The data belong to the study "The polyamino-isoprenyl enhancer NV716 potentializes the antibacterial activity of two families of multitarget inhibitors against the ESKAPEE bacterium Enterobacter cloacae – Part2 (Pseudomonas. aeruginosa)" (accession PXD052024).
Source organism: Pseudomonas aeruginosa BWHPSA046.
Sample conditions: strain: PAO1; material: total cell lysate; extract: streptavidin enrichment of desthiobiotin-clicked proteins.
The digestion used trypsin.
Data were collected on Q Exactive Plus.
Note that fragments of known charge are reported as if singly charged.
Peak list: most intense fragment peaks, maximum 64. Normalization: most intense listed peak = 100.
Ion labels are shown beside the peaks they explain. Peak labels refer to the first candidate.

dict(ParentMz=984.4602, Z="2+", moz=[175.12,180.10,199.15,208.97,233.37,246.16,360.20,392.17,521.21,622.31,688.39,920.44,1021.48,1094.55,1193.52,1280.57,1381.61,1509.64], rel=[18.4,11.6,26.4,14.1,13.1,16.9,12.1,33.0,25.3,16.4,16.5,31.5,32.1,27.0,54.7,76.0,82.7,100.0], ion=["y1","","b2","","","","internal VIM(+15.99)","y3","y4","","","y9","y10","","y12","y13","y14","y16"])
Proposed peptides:
1. VVIM(+15.99)GATSGDTGSAAIEGC(+57.02)R (firm)
Mods: oxidation on M4 and carbamidomethylation on C19; Chemical formula: C78H134N24O31S2; Bond coverage: 10 of 19; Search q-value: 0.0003; Protein's organism: Pseudomonas aeruginosa; Residues whose order the peaks leave open: I3-M4, G5-A6, G9-D10, G12-I16, G18-C19